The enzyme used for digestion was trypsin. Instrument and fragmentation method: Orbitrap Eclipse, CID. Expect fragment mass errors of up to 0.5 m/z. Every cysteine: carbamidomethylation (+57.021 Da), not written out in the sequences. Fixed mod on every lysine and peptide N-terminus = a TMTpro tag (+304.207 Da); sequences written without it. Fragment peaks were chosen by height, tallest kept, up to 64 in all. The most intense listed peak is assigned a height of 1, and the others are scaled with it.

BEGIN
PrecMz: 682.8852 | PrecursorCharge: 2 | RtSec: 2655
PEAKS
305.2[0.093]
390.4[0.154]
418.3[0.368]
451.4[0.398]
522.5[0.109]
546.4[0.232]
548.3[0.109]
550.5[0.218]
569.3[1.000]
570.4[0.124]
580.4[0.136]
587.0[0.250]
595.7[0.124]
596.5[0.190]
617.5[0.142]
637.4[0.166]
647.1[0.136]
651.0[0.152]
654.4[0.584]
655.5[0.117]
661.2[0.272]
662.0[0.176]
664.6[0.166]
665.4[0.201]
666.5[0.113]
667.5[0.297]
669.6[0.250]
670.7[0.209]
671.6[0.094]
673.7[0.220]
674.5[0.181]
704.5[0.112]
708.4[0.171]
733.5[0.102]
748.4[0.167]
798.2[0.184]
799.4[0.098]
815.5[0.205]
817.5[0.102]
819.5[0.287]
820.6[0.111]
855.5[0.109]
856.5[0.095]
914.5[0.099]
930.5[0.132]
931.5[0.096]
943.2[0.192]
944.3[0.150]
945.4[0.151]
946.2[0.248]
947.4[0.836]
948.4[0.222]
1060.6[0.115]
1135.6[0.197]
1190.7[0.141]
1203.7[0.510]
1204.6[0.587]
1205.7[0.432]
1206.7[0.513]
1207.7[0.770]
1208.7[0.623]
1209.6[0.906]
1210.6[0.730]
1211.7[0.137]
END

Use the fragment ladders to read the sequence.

For precursor m/z 682.8852 and charge 2+: neutral mass 1363.756 Da.

y-ion series, C-terminus onward, starting at 19.018 (water plus a proton):
y ion 548.3: +529.3 = a gap, perhaps K(+304.21) + P
y ion 748.4: +200.1 = a gap, perhaps A + E, or L/I + S, or T + V
y ion 819.5: +71.1 = A
y ion 947.4: +127.9 = Q
Between the last y ion and the whole peptide (MH+): 417.4 = L/I with the terminal +304.21

b ladder (N-terminus first), start = proton (1.007):
b1 418.3: +417.3 = L/I with the terminal +304.21
b2 546.4: +128.1 = Q
b3 617.5: +71.1 = A
b4 704.5: +87.0 = S
b5 817.5: +113.0 = L/I
b ion 1190.7: +373.2 = a stretch of undetermined residues
MH+ - H2O - last b ion: 156.1 = R

Sequence with mass gaps: LQASL[373.2]R. Leu and Ile weigh the same, so both are written L.

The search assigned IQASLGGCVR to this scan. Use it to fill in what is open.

373.2 Da is GGC[+57.0215]V, whose residues add up to 373.142.
Total: 1363.757 Da calculated, 1363.756 Da from the precursor.

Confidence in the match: near certain
Annotation: a1 390.4; b1 418.3; b2 546.4; y5 548.3; b3 617.5; b4 704.5; y7 748.4; b5 817.5; y8 819.5; y8 13C 820.6; b7-NH3 914.5; y9-NH3 930.5; y9-NH3 13C 931.5; y9 947.4; y9 13C 948.4; b9 1190.7